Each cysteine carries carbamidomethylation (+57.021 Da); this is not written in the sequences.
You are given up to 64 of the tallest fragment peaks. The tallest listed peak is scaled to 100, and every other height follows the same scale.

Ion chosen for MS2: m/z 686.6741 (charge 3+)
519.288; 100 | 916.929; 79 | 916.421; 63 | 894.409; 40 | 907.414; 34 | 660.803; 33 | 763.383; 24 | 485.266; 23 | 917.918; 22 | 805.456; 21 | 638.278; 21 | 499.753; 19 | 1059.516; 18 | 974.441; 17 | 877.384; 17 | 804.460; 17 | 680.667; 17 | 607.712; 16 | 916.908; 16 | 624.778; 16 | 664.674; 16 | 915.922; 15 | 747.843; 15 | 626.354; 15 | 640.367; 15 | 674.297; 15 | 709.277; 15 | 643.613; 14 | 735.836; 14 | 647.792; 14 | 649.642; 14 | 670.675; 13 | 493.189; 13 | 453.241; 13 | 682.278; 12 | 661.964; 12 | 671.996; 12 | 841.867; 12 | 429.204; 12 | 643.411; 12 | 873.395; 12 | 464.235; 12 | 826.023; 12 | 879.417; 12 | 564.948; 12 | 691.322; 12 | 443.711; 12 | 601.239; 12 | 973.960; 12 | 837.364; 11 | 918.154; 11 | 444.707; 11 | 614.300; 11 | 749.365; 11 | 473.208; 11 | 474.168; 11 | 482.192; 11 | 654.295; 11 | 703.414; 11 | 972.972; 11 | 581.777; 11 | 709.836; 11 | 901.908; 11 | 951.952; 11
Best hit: IIGLDQVAGM(+15.99)SETALPGAFK plus an aluminium ion in place of three protons (+23.958 Da), site not determined
Confidence: about even
Precursor neutral mass: 2057.000 Da
Annotation: 519.288: y5 | 916.929: y18²⁺ 13C | 916.421: y18²⁺ | 907.414: y18-H2O²⁺ | 804.460: y8 | 680.667: prec-H2O³⁺ | 624.778: y12²⁺ | 640.367: b6 | 879.417: y17-NH3²⁺ | 703.414: y7 | 972.972: y19²⁺ | 709.836: y14²⁺

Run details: Sample origin: Homo sapiens. Recorded for this sample: strain: NCI-H295R; treatment: control IgG pull-down; extract: immunoprecipitation. Enzyme used for proteolysis: trypsin. Instrument: Bruker Daltonics timsTOF series.